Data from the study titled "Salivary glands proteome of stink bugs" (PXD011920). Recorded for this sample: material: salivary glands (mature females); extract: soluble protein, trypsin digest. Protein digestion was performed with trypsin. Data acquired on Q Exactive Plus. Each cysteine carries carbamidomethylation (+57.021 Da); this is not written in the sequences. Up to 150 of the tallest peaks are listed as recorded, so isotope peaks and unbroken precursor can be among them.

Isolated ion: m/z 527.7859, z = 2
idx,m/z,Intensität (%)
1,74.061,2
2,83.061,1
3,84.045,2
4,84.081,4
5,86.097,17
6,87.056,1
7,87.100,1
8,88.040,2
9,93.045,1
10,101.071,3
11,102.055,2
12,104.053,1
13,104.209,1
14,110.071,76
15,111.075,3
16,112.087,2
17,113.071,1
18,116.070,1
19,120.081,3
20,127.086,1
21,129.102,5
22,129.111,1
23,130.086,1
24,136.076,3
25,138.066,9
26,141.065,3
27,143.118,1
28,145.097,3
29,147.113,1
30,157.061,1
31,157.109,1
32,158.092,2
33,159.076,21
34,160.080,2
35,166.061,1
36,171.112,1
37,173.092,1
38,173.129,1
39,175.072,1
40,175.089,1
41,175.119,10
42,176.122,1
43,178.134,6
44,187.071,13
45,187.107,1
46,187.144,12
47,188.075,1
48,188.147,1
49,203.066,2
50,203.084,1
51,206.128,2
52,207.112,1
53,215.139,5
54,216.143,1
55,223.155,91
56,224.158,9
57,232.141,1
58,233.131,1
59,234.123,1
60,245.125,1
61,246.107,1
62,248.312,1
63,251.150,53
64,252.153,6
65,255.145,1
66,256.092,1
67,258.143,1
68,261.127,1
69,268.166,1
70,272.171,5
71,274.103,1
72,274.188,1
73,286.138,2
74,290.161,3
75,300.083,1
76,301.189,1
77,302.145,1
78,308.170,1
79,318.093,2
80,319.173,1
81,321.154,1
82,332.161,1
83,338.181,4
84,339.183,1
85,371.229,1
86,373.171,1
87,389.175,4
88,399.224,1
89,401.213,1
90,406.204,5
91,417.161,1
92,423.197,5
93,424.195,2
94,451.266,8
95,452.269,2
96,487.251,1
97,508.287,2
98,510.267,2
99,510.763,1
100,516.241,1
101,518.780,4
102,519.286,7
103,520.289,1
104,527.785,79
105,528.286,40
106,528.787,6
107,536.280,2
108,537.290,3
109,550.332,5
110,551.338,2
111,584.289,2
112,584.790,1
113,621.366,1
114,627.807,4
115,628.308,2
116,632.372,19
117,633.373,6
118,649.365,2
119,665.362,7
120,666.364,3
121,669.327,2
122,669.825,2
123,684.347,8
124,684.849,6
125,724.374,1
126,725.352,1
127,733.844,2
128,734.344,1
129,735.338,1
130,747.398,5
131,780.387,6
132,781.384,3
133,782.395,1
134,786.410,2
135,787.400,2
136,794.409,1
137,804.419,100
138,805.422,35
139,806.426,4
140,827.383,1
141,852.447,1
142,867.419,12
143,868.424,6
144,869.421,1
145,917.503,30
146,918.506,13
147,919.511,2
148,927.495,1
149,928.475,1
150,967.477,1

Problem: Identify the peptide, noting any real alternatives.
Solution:
1. HIGDLISGSR	99%

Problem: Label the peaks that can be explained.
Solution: immonium L/I = 86.10, immonium L/I isotope = 87.10, immonium D = 88.04, immonium H = 110.07, immonium H isotope = 111.08, immonium R-NH3 = 112.09, internal IG-CO = 143.12, y1-H2O = 157.11, y1-NH3 = 158.09, internal IG = 171.11, y1 = 175.12, y1 isotope = 176.12, a2 = 223.16, a2 isotope = 224.16, y2-NH3 = 245.13, b2 = 251.15, b2 isotope = 252.15, internal ISG = 258.14, internal IGD = 286.14, b3-H2O = 290.16, y3-NH3 = 302.15, b3 = 308.17, y3 = 319.17, internal LISG = 371.23, y4-NH3 = 389.18, internal IGDL = 399.22, y4 = 406.20, b4 = 423.20, a5 = 508.29, prec-H2O++ = 518.78, y5 = 519.29, y5 isotope = 520.29, prec++ = 527.79, prec++ isotope = 528.29, prec++ 2nd isotope = 528.79, b5 = 536.28, y6 = 632.37, y6 isotope = 633.37, b6 = 649.37, y7 = 747.40, y8-H2O = 786.41, y8-NH3 = 787.40, y8 = 804.42, y8 isotope = 805.42, y8 2nd isotope = 806.43, y9 = 917.50, y9 isotope = 918.51, y9 2nd isotope = 919.51

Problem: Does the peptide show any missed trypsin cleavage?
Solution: The peptide contains none.

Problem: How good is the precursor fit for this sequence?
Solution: Calc. m/z 527.7856, error +0.5 ppm.

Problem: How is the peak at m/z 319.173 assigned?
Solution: For m/z 319.173, the assignment is y3: the last 3 residues (GSR), charge 1+.